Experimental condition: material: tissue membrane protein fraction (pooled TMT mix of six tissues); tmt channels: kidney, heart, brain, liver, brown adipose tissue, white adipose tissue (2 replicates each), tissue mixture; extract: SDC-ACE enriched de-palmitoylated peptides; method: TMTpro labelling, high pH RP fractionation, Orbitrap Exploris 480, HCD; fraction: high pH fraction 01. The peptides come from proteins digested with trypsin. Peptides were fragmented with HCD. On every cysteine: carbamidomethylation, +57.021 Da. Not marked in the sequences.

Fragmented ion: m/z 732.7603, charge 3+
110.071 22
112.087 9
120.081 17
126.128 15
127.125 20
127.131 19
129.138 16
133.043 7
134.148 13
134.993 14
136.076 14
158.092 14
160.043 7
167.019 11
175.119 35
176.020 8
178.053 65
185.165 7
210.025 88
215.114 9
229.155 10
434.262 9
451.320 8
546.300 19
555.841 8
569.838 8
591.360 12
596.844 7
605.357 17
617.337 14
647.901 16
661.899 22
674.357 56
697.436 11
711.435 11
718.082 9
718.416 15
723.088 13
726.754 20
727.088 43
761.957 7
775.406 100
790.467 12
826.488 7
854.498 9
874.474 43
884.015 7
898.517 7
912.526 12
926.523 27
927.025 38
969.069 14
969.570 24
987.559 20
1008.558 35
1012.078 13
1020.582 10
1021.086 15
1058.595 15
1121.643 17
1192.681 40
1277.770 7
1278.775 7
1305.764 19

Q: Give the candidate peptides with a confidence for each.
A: (+42.01)-ASQLRLRSALALVTGAGSGIGR
Assignment confidence: secure, 99%

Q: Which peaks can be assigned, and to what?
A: 175.119 (y(1)+), 546.300 (y(6)+), 617.337 (y(7)+), 674.357 (y(8)+), 775.406 (y(9)+), 874.474 (y(10)+), 987.559 (y(11)+), 1058.595 (y(12)+), 434.262 (b(7)++), 569.838 (b(10)++), 605.357 (b(11)++), 661.899 (b(12)++), 711.435 (b(13)++), 761.957 (b(14)++), 790.467 (b(15)++), 854.498 (b(17)++), 926.523 (b(19)++), 158.092 (y(1)-NH3+), 215.114 (y(2)-NH3+), 1008.558 (b(9)-NH3+), 1121.643 (b(10)-NH3+), 1192.681 (b(11)-NH3+), 596.844 (b(11)-NH3++), 1305.764 (b(12)-NH3+), 726.754 (p-H2O+++), 727.088 (p-NH3+++), 112.087 (R-NH3 immonium), 927.025 (b(19)++ 13C)

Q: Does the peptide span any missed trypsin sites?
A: 2 missed: after R5 and R7.

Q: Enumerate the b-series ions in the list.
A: b7, b10, b11, b12, b13, b14, b15, b17 and b19.

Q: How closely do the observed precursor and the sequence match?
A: Using the theoretical m/z of 732.7572, one obtains an error of +4.2 ppm.